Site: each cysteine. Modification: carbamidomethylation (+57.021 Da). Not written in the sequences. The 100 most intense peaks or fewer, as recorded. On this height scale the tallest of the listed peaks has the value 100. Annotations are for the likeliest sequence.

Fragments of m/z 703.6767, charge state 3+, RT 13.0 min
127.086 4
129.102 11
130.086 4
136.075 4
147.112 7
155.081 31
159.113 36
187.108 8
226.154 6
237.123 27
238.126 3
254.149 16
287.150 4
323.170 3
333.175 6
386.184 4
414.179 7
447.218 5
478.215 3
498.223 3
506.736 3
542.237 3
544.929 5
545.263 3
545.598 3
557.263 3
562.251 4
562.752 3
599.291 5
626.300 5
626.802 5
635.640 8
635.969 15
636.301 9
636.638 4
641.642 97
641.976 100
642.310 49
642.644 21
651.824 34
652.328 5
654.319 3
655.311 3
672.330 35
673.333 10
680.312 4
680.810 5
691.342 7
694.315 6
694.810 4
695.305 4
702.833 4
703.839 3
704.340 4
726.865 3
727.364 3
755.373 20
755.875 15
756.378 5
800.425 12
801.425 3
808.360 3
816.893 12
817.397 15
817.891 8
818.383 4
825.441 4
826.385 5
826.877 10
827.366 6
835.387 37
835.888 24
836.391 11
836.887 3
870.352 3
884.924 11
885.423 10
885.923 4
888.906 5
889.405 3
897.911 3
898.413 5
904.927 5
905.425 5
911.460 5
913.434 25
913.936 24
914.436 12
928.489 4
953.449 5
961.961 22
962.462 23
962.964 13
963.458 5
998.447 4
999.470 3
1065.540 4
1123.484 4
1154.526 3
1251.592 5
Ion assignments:
m/z 147.112: y1 +K
m/z 333.175: y3 +GE
m/z 447.218: y4 +N
m/z 672.330: y6 +PQ
m/z 800.425: y7 +K
m/z 928.489: y8 +Q
m/z 1065.540: y9 +H
m/z 691.342: y12(2+) +SQT
m/z 726.865: y13(2+) +A
m/z 755.373: y14(2+) +G
m/z 835.387: y15(2+) +C
m/z 884.924: y16(2+) +V
m/z 913.434: y17(2+) +G
m/z 961.961: y18(2+) +P
m/z 641.642: y18(3+)
m/z 187.108: b2 +SV
m/z 129.102: y1-18
m/z 130.086: y1-17
m/z 557.263: y5-18
m/z 654.319: y6-18
m/z 911.460: y8-17
m/z 826.385: y15-18(2+)
m/z 826.877: y15-17(2+)
m/z 904.927: y17-17(2+)
m/z 953.449: y18-17(2+)
m/z 323.170: b4-18
m/z 159.113: a2
m/z 127.086: int(PG-28)
m/z 155.081: int(PG)
m/z 226.154: int(KP)
m/z 254.149: int(VPG)
m/z 414.179: int(PGVC)
m/z 542.237: int(PGVCGA)
m/z 641.976: y18(3+) isotope
m/z 642.310: y18(3+) 2nd isotope
m/z 642.644: y18(3+) 3rd isotope
m/z 673.333: y6 isotope
m/z 727.364: y13(2+) isotope
m/z 755.875: y14(2+) isotope
m/z 756.378: y14(2+) 2nd isotope
m/z 801.425: y7 isotope
m/z 835.888: y15(2+) isotope
m/z 836.391: y15(2+) 2nd isotope
m/z 836.887: y15(2+) 3rd isotope
m/z 885.423: y16(2+) isotope
m/z 885.923: y16(2+) 2nd isotope
m/z 905.425: y17-17(2+) isotope
m/z 913.936: y17(2+) isotope
m/z 914.436: y17(2+) 2nd isotope
m/z 962.462: y18(2+) isotope
m/z 962.964: y18(2+) 2nd isotope
m/z 963.458: y18(2+) 3rd isotope
Peptide call: SVPGVCGASQTHQKPQNGEK 99%
Chemical formula: C86H141N29O31S; Precursor mass error: +0.6 ppm; Intensity explained: 73%; Bond coverage: 14 of 19

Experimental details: The material is from Homo sapiens. Sample details: strain: Flp-In 293 T-REx; material: cells; genotype: BirA*-GR3KR SUMOylation-deficient glucocorticoid receptor (K277,293,703R), tetracycline-inducible; treatment: vehicle (ethanol); time: 6 h; extract: Strep-Tactin biotin pull-down. The protease used was trypsin. Tandem mass spectra were obtained on LTQ Orbitrap Elite by means of HCD fragmentation.